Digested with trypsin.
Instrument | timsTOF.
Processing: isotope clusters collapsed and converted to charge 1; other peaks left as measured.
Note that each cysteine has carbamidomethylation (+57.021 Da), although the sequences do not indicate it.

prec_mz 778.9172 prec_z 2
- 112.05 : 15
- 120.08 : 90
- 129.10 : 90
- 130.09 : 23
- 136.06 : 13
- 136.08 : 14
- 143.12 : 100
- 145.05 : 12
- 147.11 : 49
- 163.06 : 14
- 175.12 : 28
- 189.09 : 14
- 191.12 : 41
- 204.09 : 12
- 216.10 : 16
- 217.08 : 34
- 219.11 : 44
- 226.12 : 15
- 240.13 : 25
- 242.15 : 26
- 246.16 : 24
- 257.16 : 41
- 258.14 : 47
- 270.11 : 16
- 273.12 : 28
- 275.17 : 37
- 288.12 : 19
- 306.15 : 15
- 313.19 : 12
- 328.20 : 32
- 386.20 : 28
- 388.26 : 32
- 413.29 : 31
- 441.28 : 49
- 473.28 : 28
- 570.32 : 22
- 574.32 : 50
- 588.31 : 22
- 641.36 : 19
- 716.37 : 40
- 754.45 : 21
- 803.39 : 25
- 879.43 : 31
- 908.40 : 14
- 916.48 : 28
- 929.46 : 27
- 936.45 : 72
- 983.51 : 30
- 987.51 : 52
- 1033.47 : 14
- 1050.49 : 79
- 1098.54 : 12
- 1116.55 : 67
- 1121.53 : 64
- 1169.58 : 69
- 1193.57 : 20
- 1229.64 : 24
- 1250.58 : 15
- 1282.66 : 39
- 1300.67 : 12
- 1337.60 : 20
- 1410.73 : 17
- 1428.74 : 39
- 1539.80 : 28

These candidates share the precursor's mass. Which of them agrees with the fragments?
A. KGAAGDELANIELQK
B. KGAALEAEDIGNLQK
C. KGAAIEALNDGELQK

Answer: C

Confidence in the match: 0.99
Ion assignments:
- 147.11: y1
- 275.17: y2
- 388.26: y3
- 574.32: y5
- 803.39: y7
- 916.48: y8
- 987.51: y9
- 1116.55: y10
- 1229.64: y11
- 1300.67: y12
- 1428.74: y14
- 257.16: b3
- 328.20: b4
- 441.28: b5
- 570.32: b6
- 641.36: b7
- 754.45: b8
- 983.51: b10
- 1169.58: b12
- 1282.66: b13
- 1410.73: b14
- 129.10: y1-H2O
- 130.09: y1-NH3
- 258.14: y2-NH3
- 1098.54: y10-H2O
- 240.13: b3-NH3
- 413.29: a5
- 242.15: internal-LQ
- 313.19: internal-GAAI